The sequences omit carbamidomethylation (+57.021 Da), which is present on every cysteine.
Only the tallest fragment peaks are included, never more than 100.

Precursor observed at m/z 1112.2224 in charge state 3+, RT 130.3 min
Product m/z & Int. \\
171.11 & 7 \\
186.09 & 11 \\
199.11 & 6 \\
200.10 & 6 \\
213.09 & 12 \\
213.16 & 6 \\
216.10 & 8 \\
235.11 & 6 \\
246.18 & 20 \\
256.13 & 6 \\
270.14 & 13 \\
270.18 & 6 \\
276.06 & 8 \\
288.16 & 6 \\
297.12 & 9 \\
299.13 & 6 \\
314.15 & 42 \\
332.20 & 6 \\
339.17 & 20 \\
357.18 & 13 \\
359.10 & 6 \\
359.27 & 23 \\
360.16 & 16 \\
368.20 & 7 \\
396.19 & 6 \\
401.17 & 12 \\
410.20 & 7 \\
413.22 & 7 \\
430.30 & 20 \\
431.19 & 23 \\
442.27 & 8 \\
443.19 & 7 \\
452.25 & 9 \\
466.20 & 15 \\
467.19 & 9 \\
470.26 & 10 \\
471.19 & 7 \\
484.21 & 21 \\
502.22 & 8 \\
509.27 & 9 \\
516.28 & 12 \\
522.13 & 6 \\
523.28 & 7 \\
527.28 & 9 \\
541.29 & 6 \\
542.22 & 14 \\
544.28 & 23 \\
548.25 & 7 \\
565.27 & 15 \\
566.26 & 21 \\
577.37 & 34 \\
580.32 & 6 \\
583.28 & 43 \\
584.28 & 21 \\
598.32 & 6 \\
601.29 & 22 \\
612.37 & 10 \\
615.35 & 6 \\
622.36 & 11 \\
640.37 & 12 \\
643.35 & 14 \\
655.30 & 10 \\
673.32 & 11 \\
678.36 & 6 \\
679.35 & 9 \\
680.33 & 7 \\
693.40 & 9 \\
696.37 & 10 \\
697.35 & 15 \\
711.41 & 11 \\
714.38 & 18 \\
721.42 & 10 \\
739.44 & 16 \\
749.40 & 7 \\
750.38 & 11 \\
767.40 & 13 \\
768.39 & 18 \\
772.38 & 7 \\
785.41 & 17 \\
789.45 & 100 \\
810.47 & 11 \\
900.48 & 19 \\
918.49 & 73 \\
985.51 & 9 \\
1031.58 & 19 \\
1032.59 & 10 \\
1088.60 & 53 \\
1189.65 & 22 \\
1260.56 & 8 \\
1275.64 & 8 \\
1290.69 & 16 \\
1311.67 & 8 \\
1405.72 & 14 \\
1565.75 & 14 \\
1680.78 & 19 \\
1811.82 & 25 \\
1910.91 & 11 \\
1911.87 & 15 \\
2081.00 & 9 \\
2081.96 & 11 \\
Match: NAQSTVIAPTGTIGLVMDCDTTGIEPDFALVK
Confidence in the match: fairly high
Lower-ranked matches: NAQTSVIAPTGTIGLVMDCDTTGIEPDFALVK - very low
Different peptides fit this precursor.
PTMs: only the fixed ones; Molecular formula: C144H236N36O50S2; Calculated mass: 3333.6472 Da; Error: -0.6 ppm; Intensity explained: 66%; Bond coverage: 22 of 31; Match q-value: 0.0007; Stretches of unproven order: N1-A2, P9-I13, G14-V16, P26-D27, V31-K32
Fragment annotation, assuming the first:
- 171.11: IG internal
- 186.09: b2
- 199.11: PT internal
- 200.10: AQ internal
- 213.09: PD internal
- 213.16: VI internal
- 216.10: QS internal
- 246.18: y2
- 256.13: PTG internal
- 270.14: APT internal
- 270.18: GLV internal
- 276.06: DC internal
- 288.16: STV internal
- 297.12: b3-NH3
- 314.15: b3
- 332.20: FAL internal
- 357.18: PTGT internal
- 359.27: y3
- 360.16: PDF internal
- 401.17: b4
- 430.30: y4
- 431.19: PDFA internal
- 470.26: PTGTI internal
- 484.21: b5-H2O
- 502.22: b5
- 522.13: MDCD internal
- 527.28: PTGTIG internal
- 544.28: PDFAL internal
- 577.37: y5
- 583.28: b6-H2O
- 601.29: b6
- 643.35: PDFALV internal
- 696.37: b7-H2O
- 697.35: b7-NH3
- 714.38: b7
- 767.40: b8-H2O
- 768.39: b8-NH3
- 785.41: b8
- 789.45: y7
- 900.48: y8-H2O
- 918.49: y8
- 1031.58: y9
- 1088.60: y10
- 1189.65: y11
- 1290.69: y12
- 1405.72: y13
- 1565.75: y14
- 1680.78: y15
- 1811.82: y16
- 2081.00: y19

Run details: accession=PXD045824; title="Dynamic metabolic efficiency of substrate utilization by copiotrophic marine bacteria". Species in the dataset: Alteromonas macleodii and Ruegeria pomeroyi DSS-3. Sample conditions: strain: DSS-3; material: cells; medium: glucose + acetate. Protease: trypsin. The measurements were made on Orbitrap Fusion.